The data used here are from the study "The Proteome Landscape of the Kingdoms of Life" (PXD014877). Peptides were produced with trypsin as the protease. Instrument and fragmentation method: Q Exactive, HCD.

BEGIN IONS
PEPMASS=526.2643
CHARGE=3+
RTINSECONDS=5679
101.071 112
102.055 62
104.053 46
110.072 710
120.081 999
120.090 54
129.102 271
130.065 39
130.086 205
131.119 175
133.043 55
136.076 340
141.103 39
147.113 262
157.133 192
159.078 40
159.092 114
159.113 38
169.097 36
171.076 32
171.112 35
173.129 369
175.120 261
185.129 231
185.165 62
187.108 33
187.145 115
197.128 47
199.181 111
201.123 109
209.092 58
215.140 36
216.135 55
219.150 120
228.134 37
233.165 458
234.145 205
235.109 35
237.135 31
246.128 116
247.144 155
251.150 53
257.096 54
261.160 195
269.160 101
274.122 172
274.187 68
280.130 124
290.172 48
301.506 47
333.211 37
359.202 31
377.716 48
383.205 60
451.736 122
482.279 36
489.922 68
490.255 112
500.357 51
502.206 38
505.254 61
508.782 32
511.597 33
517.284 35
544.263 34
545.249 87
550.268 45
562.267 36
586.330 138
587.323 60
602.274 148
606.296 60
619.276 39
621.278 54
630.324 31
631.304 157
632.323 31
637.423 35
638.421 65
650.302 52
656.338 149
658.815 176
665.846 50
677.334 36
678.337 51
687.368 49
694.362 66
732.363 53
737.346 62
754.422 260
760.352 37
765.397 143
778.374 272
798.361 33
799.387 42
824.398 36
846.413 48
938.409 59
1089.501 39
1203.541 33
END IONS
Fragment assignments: y_1 147.113, y_2 234.145, y_3 333.211, y_6 656.338, y_7 846.413, y_9 1089.501, y_9 2+ 545.249, y_10 1203.541, y_10 2+ 602.274, y_11 2+ 658.815, b_2 261.160, y_1-H2O 129.102, y_1-NH3 130.086, y_2-H2O 216.135, y_11-NH3 2+ 650.302, a_2 233.165, E immonium 102.055, H immonium 110.072, F immonium 120.081, W immonium 159.092
Rank 1: IFINNEW[Trp->Kynurenin]HDAVSK
Match probability: 65%
Other contenders: LFINNEW[Trp->Kynurenin]HDAVSK - 25%
These differ only by I and L, which have the same mass.
Observed mass: 1575.771 Da